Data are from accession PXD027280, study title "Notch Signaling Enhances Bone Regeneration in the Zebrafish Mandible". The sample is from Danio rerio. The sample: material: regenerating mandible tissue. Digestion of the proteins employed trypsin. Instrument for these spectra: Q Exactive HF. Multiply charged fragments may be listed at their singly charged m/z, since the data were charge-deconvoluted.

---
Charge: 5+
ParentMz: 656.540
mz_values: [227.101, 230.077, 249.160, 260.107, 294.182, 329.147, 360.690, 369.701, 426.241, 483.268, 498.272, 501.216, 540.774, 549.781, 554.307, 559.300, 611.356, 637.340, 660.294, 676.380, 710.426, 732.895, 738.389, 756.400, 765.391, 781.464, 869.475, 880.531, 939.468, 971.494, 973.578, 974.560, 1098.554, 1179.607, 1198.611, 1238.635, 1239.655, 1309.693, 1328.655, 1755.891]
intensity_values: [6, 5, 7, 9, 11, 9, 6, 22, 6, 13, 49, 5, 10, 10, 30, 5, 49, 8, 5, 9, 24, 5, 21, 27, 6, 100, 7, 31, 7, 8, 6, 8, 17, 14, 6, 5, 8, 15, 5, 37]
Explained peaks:
| m/z | ion |
|---|---|
| 294.182 | y2 |
| 498.272 | y4 |
| 611.356 | y5 |
| 710.426 | y6 |
| 781.464 | y7 |
| 880.531 | y8 |
| 1238.635 | y11 |
| 1309.693 | y12 |
| 483.268 | b5 |
| 554.307 | b6 |
| 756.400 | b8 |
| 869.475 | b9 |
| 1098.554 | b11 |
| 549.781 | b11 2+ |
| 1328.655 | b13 |
| 637.340 | b7-H2O |
| 738.389 | b8-H2O |
| 369.701 | b8-H2O 2+ |
| 426.241 | b9-H2O 2+ |
| 540.774 | b11-H2O 2+ |
| 1179.607 | b12-H2O |
| 230.077 | internal-ND |
| 260.107 | internal-MQ |
| 329.147 | internal-NDV |
Proposed sequence: RTGPAATTLNDVMQAESIIADNEVAVIGFFK (90%)
Mods: none
Molecular formula: C144H232N38O47S
Backbone bonds with an ion: 14 of 30
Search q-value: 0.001
Source protein: Protein disulfide-isomerase (p4hb, A0A0R4IPV5)
Position in protein: 130-160
Species: Danio rerio
Residues whose order the peaks leave open: R1-A5, N10-D11, V12-M13, Q14-I19, D21-E23, G28-F29, F30-K31